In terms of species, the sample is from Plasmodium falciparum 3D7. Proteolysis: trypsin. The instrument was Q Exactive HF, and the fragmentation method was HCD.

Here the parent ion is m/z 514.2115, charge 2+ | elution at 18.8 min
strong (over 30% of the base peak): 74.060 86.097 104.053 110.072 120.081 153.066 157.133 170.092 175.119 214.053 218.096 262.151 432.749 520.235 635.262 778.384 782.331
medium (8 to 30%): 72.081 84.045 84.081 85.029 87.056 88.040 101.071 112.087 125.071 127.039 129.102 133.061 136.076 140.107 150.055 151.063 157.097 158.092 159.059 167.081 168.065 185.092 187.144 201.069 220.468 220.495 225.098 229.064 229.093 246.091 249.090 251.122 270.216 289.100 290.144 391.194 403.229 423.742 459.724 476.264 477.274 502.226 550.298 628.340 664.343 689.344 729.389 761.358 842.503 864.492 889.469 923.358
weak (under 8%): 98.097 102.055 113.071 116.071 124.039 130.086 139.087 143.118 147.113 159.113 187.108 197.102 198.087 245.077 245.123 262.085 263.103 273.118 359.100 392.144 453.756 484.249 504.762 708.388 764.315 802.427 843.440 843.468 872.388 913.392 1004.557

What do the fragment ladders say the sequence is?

The precursor, m/z 514.2115 with charge state 2+, has neutral mass 1026.408 Da.

With water plus a proton (19.018) as the starting point, the y ladder from the C-terminus reads:
y1 175.119: +156.101 = R
y2 262.151: +87.032 = S
y3 391.194: +129.043 = E
y4 520.235: +129.041 = E
y5 635.262: +115.027 = D
y6 782.331: +147.069 = F
Step from the last y ion to MH+: 245.08 = a gap, perhaps M + N

Result: [245.08 Da]FDEESR, incomplete where a mass is shown.

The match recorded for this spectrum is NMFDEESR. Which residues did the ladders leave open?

Gap 245.08 -> NM (245.083)
Its calculated mass is 1026.408 Da, and the precursor gives 1026.408.

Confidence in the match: secure, 99%
Fragment annotation: [(175.119, "y1+"), (782.331, "y6+"), (218.096, "a2+"), (635.262, "y5+"), (120.081, "Imm-F"), (520.235, "y4+"), (262.151, "y2+"), (104.053, "Imm-M"), (88.040, "Imm-D"), (87.056, "a1+"), (391.194, "y3+"), (158.092, "y1-NH3+"), (246.091, "b2+"), (84.045, "Imm-E-H2O"), (112.087, "Imm-R-NH3"), (229.064, "b2-NH3+"), (502.226, "y4-H2O+"), (245.123, "y2-NH3+"), (102.055, "Imm-E"), (392.144, "internal FDE"), (764.315, "y6-H2O+")]